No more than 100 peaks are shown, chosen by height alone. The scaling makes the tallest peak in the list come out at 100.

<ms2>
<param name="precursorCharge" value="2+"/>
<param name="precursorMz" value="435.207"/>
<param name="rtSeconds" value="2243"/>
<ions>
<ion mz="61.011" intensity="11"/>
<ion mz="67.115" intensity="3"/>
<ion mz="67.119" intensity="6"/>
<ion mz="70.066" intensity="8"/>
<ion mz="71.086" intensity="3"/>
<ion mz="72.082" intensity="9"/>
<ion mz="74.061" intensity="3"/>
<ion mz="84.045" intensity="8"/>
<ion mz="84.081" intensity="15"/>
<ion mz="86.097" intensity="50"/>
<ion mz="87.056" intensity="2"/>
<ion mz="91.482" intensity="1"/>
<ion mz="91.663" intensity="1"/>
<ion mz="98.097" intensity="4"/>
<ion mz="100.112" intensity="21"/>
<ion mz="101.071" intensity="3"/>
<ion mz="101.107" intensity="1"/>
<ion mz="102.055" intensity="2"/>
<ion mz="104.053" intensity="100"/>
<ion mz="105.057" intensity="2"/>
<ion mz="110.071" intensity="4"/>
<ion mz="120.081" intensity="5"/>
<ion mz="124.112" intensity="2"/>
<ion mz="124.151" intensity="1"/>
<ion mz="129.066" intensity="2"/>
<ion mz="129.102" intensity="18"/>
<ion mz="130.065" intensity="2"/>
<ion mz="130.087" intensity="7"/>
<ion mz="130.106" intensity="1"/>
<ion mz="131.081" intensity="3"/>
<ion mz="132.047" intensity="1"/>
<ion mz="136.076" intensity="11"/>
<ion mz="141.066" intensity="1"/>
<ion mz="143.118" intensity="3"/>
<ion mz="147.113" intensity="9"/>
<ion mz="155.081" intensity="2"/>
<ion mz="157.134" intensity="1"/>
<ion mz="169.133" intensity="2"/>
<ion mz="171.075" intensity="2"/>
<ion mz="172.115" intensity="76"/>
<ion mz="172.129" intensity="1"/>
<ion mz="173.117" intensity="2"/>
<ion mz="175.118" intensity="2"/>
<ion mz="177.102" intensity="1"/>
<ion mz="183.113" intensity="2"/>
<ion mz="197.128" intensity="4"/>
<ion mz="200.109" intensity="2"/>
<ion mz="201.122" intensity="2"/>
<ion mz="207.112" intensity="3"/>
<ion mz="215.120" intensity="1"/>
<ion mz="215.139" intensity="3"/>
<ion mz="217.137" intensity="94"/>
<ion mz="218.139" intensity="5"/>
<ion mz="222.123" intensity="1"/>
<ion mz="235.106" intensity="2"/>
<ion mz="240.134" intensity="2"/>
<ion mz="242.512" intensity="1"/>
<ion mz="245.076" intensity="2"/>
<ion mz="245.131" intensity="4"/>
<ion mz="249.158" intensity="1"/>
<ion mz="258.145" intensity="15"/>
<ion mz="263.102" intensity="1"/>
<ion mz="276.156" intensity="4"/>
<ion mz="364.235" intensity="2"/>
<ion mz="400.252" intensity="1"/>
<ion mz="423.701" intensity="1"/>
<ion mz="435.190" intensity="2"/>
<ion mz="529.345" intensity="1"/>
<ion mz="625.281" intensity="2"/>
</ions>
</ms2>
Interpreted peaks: 104.053: imm M; 217.137: a2; 86.097: imm L/I; 129.102: y1-H2O; 258.145: y2-H2O; 84.081: imm K-NH3; 147.113: y1; 84.045: imm E-H2O; 130.087: y1-NH3; 218.139: a2 iso1; 120.081: imm F; 245.131: b2; 276.156: y2; 207.112: internal SF-CO; 245.076: internal DE; 625.281: y5; 201.122: internal LS; 105.057: imm M iso1; 235.106: internal SF; 102.055: imm E; 183.113: internal LS-H2O; 130.106: y1-H2O iso1; 263.102: internal FD; 101.107: imm K
Best candidate: MLSFDEK (prob. 75%)

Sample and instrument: Sample source (organism): Priestia megaterium NBRC 15308 = ATCC 14581. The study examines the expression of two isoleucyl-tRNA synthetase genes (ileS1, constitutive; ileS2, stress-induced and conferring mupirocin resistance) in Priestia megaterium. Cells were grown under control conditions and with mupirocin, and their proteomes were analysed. The sample: strain: NBRC 15308 (ATCC 14581). The protease here was trypsin. Run on Q Exactive.